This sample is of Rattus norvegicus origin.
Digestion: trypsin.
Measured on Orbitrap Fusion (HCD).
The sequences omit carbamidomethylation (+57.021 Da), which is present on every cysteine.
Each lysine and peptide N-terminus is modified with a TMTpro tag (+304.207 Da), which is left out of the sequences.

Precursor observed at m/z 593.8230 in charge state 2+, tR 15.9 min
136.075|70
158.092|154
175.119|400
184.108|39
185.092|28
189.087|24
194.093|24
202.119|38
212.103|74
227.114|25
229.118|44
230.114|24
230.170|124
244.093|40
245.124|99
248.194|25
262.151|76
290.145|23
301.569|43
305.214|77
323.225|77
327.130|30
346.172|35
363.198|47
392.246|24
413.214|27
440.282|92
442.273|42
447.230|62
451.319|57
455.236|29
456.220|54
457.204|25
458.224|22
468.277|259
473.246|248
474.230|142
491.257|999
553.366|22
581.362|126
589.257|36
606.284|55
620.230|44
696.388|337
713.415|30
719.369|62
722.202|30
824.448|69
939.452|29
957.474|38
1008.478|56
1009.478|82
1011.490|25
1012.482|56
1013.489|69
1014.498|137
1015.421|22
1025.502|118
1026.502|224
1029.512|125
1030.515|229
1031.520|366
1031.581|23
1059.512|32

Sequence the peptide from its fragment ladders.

The precursor, m/z 593.8230 with charge state 2+, has neutral mass 1185.631 Da.

The y series goes from the C-terminus, and its starting value is water plus a proton (19.018):
y1 175.119: +156.101 = R
y2 262.151: +87.032 = S
y3 363.198: +101.047 = T
y4 491.257: +128.059 = Q
y5 606.284: +115.027 = D
y6 719.369: +113.085 = L/I
MH+ - last y ion: 467.27 = Y with the terminal +304.21

The b ladder begins at 1.007 (a proton) and is read from the N-terminus:
b1 468.277: +467.270 = Y with the terminal +304.21
b2 581.362: +113.085 = L/I
b3 696.388: +115.026 = D
b4 824.448: +128.060 = Q
The gap from the last b ion to the whole peptide (MH+, less water) is 344.18, which corresponds to a gap that this step does not resolve

The matched peptide reads YLDQTSR and has a calculated mass of 1185.631 Da. These steps cannot tell L from I.

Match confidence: high
Fragment annotation: {"Imm-Y": 136.075, "y1-NH3+": 158.092, "y1+": 175.119, "internal-TS": 189.087, "internal-QT-CO": 202.119, "internal-QT-H2O": 212.103, "internal-LD": 229.118, "internal-QT": 230.114, "internal-DQ": 244.093, "y2-NH3+": 245.124, "y2+": 262.151, "whole tag": 305.214, "y3-NH3+": 346.172, "y3+": 363.198, "a1+": 440.282, "internal-LDQT": 458.224, "b1+": 468.277, "y4-H2O+": 473.246, "y4-NH3+": 474.230, "y4+": 491.257, "a2+": 553.366, "b2+": 581.362, "y5-NH3+": 589.257, "y5+": 606.284, "b3+": 696.388, "y6+": 719.369, "b4+": 824.448}